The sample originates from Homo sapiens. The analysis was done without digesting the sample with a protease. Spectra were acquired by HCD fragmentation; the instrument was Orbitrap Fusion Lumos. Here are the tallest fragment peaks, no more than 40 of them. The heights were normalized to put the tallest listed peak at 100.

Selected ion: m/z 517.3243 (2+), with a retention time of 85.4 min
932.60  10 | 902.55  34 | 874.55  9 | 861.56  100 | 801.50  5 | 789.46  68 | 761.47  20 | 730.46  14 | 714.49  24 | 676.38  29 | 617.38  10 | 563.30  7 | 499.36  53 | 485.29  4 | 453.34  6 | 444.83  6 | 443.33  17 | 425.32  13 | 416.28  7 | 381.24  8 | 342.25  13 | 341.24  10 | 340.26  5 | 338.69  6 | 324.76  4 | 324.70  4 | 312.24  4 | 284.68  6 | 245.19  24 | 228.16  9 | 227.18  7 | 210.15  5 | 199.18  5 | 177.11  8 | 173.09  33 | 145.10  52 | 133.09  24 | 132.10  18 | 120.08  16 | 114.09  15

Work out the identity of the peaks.
114.09: y1-H2O+ | 120.08: Imm-F | 132.10: y1+ | 145.10: a2+ | 173.09: b2+ | 227.18: y2-H2O+ | 245.19: y2+ | 338.69: b6++ | 340.26: y3-H2O+ | 453.34: y4-H2O+ | 563.30: b5+ | 676.38: b6+ | 714.49: y6+ | 761.47: a7+ | 789.46: b7+ | 861.56: y7+ | 874.55: a8+ | 902.55: b8+ | 932.60: y8+

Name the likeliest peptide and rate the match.
TAFSRLILI - 0.99